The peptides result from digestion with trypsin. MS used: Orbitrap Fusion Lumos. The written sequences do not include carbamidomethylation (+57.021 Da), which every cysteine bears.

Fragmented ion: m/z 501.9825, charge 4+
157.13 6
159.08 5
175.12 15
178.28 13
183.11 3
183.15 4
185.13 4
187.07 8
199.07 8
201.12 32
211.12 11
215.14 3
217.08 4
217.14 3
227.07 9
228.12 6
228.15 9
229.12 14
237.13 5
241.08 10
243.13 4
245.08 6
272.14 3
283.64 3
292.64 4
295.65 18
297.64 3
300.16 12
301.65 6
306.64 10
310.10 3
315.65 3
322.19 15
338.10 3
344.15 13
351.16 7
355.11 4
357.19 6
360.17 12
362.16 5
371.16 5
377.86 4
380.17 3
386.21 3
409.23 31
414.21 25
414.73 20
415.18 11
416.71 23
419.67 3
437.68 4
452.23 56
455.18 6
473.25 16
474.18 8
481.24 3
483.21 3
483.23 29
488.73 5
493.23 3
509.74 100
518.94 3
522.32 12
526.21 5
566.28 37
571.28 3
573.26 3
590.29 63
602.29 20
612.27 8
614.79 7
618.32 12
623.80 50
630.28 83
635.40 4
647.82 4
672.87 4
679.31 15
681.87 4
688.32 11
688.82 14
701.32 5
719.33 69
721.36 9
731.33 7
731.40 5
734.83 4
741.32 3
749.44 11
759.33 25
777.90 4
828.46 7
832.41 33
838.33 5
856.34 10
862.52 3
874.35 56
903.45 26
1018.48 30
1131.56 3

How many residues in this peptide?
The peptide has 17 residues.

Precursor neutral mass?
The calculation (m/z − 1.00728) × 4 returns 2003.901 Da.

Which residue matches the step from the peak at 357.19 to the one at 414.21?
Difference 57.02, in line with glycine (G) (residue mass 57.02).

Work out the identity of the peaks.
mz,ion
175.12,y1 +R
322.19,y2 +F
590.29,y4 +HM
295.65,y4^2+
719.33,y5 +E
360.17,y5^2+
832.41,y6 +L
416.71,y6^2+
903.45,y7 +A
452.23,y7^2+
1018.48,y8 +D
509.74,y8^2+
1131.56,y9 +L
566.28,y9^2+
377.86,y9^3+
623.80,y10^2+ +D
688.32,y11^2+ +E
228.15,b2 +AR
357.19,b3 +E
414.21,b4 +G
630.28,b6 +SE
315.65,b6^2+
759.33,b7 +E
380.17,b7^2+
874.35,b8 +D
437.68,b8^2+
573.26,y4-17
701.32,y5-18
351.16,y5-18^2+
614.79,y10-18^2+
679.31,y11-18^2+
211.12,b2-17
483.23,b5-18
612.27,b6-18
306.64,b6-18^2+
741.32,b7-18
371.16,b7-18^2+
856.34,b8-18
386.21,a4
602.29,a6
731.33,a7
157.13,internal AL-28
159.08,internal EG-28
185.13,internal AL
187.07,internal EG
199.07,internal SE-18
201.12,internal DL-28
215.14,internal LE-28
217.08,internal SE
227.07,internal ED-18
229.12,internal DL
243.13,internal LE
245.08,internal ED
300.16,internal LDA
344.15,internal DLD
415.18,internal DLDA
688.82,y11^2+ isotope

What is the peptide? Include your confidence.
AREGSEEDLDALEHMFR - high

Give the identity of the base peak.
Ion: y8^2+. m/z: 509.74. Corresponds to the last 8 residues (DALEHMFR), charge 2+.